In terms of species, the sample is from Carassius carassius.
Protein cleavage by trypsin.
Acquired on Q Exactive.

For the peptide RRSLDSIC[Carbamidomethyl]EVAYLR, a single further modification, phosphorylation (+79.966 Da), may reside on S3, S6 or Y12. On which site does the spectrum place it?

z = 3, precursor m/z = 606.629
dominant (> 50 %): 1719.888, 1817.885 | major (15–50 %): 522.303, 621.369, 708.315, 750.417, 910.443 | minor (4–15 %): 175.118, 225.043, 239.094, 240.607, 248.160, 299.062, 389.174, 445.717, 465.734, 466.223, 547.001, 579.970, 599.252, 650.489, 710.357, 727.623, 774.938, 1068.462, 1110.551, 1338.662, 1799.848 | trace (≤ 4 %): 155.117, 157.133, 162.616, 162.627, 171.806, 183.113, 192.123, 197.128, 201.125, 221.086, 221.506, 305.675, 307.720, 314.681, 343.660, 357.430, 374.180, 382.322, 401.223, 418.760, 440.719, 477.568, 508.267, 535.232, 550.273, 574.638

It is S3, and not S6, that fits b5 at 708.315, y9 at 1110.551 and y11 at 1338.662. Judged by y5 at 621.369, b5 at 708.315 and y7 at 910.443, the fit is to S3 and not to Y12. With the modification at S3, the peptide reads RRS[Phospho]LDSIC[Carbamidomethyl]EVAYLR.

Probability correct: 0.99
Assigned peaks: 910.443 (y7) | 708.315 (b5) | 621.369 (y5) | 750.417 (y6) | 522.303 (y4) | 1110.551 (y9) | 175.118 (y1) | 445.717 (b7-H2O++) | 1068.462 (b8) | 1338.662 (y11) | 599.252 (b9++) | 389.174 (b6-H2O++) | 240.607 (b3++) | 248.160 (b4-H3PO4++) | 305.675 (b5-H3PO4++) | 550.273 (b9-H3PO4++)